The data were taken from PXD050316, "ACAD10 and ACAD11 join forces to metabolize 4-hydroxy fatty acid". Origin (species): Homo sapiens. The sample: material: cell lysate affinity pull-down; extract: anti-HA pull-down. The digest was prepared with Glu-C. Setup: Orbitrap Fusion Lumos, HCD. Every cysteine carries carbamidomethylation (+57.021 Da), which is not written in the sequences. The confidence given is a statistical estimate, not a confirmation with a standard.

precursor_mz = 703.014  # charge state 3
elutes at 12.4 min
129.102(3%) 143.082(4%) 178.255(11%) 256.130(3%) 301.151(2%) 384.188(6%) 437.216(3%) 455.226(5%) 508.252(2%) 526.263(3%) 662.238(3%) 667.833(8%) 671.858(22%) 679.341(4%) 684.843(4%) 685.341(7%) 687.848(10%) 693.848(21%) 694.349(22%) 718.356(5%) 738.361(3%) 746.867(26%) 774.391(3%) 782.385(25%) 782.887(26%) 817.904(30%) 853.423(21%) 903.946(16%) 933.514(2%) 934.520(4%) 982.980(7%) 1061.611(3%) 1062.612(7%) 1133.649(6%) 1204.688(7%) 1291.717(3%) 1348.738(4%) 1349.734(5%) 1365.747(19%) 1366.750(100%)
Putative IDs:
  AAGTTAAAGTGGATEQPPRHRE (high, 90%)
Modifications: none
Chemical formula: C85H139N31O32
Calculated mass: 2106.0202 Da
Intensity explained: 40%
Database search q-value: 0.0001
From protein: U4/U6.U5 tri-snRNP-associated protein 1 (SART1, O43290)
Residues: 13-34
Organism: Homo sapiens
Measured neutral mass: 2106.020 Da
Residues the ladder does not order: G3-T4, G11-E22
Labelled peaks:
817.904 → y16++
746.867 → y14++
782.887 → y15++ isotope
782.385 → y15++
853.423 → y17++
903.946 → y18++
667.833 → y12++
982.980 → y20++
384.188 → b5-H2O
718.356 → y13++
455.226 → b6-H2O
143.082 → b2
526.263 → b7-H2O
738.361 → y14-NH3++
301.151 → b4